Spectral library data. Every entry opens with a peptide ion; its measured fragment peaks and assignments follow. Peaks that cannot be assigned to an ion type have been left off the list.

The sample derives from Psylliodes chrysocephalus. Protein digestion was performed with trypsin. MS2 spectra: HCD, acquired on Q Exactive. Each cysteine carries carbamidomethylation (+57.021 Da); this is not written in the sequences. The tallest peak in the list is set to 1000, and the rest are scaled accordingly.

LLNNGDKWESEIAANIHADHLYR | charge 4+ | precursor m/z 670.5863
1) peak 199.181 / 1000 a2
2) peak 818.392 / 674 y21^3
3) peak 640.828 / 669 y11^2
4) peak 911.447 / 398 y7
5) peak 697.371 / 365 y12^2
6) peak 805.412 / 356 y14^2
7) peak 605.310 / 340 y10^2
8) peak 588.329 / 318 y4
9) peak 774.394 / 302 y6
10) peak 456.228 / 279 y7^2
11) peak 227.176 / 272 b2
12) peak 780.371 / 205 y20^3
13) peak 870.431 / 180 y15^2 M+1
14) peak 962.969 / 171 y16^2
15) peak 856.101 / 169 y22^3
16) peak 703.353 / 164 y5
17) peak 869.925 / 132 y15^2
18) peak 569.788 / 131 y9^2
19) peak 1024.519 / 121 y8
20) peak 1209.593 / 95 y10
21) peak 1138.563 / 93 y9
22) peak 742.360 / 91 y19^3
23) peak 338.182 / 90 y2
24) peak 761.889 / 85 y13^2
How sure: 0.99

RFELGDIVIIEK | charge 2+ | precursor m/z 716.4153
1) peak 129.102 / 1000 y1-H2O
2) peak 930.504 / 994 b8
3) peak 1043.588 / 931 b9
4) peak 147.113 / 901 y1
5) peak 276.155 / 634 y2
6) peak 258.144 / 576 y2-H2O
7) peak 389.239 / 563 y3
8) peak 831.434 / 515 b7
9) peak 130.086 / 505 y1-NH3
10) peak 718.351 / 491 b6
11) peak 1156.673 / 407 b10
12) peak 120.081 / 399 imm. F
13) peak 465.756 / 377 b8^2
14) peak 1285.714 / 296 b11
15) peak 1015.590 / 233 a9
16) peak 502.323 / 196 y4
17) peak 1128.681 / 193 a10
18) peak 102.055 / 167 imm. E
19) peak 522.300 / 143 b9^2
20) peak 707.901 / 140 precursor-NH3^2
21) peak 199.180 / 133 int II-CO
22) peak 243.133 / 132 int EL
23) peak 416.221 / 129 b7^2
24) peak 215.138 / 115 int EL-CO
25) peak 902.512 / 114 a8
26) peak 227.175 / 112 int II
How sure: 0.99

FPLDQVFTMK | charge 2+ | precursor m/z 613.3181
1) peak 120.081 / 1000 imm. F
2) peak 539.784 / 355 y9^2
3) peak 86.097 / 258 imm. L/I
4) peak 868.423 / 175 y7
5) peak 981.508 / 159 y8
6) peak 217.134 / 142 a2
7) peak 147.113 / 130 y1
8) peak 129.102 / 98 y1-H2O
9) peak 245.128 / 95 b2
10) peak 278.153 / 65 y2
11) peak 526.269 / 58 y4
12) peak 130.087 / 57 y1-NH3
13) peak 326.172 / 53 int PLD
14) peak 379.200 / 53 y3
15) peak 625.337 / 33 y5
16) peak 454.229 / 33 int PLDQ
17) peak 104.053 / 29 imm. M
How sure: 0.99

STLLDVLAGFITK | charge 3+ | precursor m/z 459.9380
1) peak 636.370 / 1000 y6
2) peak 565.333 / 667 y5
3) peak 248.160 / 656 y2
4) peak 120.081 / 326 imm. F
5) peak 284.162 / 318 b3-H2O
6) peak 530.282 / 159 b5
7) peak 147.113 / 151 y1
8) peak 749.449 / 130 y7
9) peak 129.102 / 121 y1-H2O
10) peak 508.311 / 118 y4
11) peak 629.351 / 110 b6
12) peak 342.203 / 106 int LLD
13) peak 611.339 / 106 b6-H2O
14) peak 512.265 / 97 b5-H2O
15) peak 116.070 / 97 y2-NH3^2
16) peak 161.092 / 92 a2
17) peak 302.170 / 84 b3
How sure: 0.99